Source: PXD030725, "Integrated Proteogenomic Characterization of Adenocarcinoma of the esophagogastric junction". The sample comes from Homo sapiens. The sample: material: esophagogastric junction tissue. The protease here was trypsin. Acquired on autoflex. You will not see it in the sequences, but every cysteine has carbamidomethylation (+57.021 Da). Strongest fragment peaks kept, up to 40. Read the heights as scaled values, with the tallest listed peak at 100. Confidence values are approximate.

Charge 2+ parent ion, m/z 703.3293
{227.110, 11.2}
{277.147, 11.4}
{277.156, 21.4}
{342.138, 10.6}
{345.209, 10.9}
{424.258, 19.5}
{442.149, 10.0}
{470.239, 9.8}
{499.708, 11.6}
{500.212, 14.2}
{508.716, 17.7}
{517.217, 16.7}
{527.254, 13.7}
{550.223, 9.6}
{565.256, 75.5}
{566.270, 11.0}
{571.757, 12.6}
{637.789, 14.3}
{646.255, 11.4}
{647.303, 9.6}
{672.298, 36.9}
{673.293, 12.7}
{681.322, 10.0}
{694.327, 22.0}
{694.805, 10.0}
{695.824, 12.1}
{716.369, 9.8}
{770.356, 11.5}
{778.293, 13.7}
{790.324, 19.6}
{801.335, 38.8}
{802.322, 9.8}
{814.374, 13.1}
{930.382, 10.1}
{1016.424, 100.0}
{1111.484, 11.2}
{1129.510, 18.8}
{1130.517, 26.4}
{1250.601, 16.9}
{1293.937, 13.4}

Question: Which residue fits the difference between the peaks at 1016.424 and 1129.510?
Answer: The spacing comes out at 113.086. That corresponds to leucine or isoleucine (L/I), residue mass 113.084.

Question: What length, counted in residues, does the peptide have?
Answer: The peptide has 12 residues.

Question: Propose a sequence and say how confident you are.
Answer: LYISQESDKDAH, probability 99%

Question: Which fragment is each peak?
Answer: 227.110 (y2), 342.138 (y3), 470.239 (y4), 672.298 (y6), 801.335 (y7), 1016.424 (y9), 508.716 (y9^2), 1129.510 (y10), 565.256 (y10^2), 277.156 (b2), 1250.601 (b11), 499.708 (y9-18^2), 500.212 (y9-17^2), 1111.484 (y10-18), 637.789 (y11-18^2), 716.369 (b6-18), 694.327 (parent-18^2)

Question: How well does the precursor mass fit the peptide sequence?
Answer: The error is -5.7 ppm relative to the theoretical m/z of 703.3333.

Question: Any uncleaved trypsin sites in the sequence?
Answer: The number of missed sites is 1: after K9.